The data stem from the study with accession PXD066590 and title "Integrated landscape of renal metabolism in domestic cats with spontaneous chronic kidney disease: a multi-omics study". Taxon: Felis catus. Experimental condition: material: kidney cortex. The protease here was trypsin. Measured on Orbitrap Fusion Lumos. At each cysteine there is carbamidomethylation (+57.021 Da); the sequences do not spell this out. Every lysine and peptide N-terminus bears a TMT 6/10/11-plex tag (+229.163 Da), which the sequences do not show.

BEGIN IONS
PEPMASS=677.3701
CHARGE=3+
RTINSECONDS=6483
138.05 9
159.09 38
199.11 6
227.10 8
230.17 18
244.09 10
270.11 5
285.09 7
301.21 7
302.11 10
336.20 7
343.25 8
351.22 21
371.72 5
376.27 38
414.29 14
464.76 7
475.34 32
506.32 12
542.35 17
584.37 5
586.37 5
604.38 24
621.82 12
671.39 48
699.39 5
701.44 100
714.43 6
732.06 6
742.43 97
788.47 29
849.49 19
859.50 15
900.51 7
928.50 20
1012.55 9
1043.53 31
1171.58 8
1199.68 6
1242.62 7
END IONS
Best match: AIQEAWDQASPEVK
Match probability: 0.99
Runners-up: none in contention
Monoisotopic mass: 2029.0886 Da
Precursor error: -0.1 ppm
Matched intensity: 84%
Protein: Retinol dehydrogenase 16 (RDH16, A0ABI7Y505)
Taxon: Felis catus
Fragment annotation: 701.44 = y4; 742.43 = b5; 671.39 = b4; 376.27 = y1; 159.09 = Imm-W; 475.34 = y2; 1043.53 = b7; 788.47 = y5; 604.38 = y3; 351.22 = y4++; 928.50 = b6; 230.17 = whole tag; 542.35 = b3; 859.50 = y6; 414.29 = b2; 302.11 = WD internal; 244.09 = DQ internal; 1171.58 = b8; 227.10 = PE internal; 301.21 = b1; 1242.62 = b9; 900.51 = a6; 199.11 = PE-CO internal; 714.43 = a5; 586.37 = y3-H2O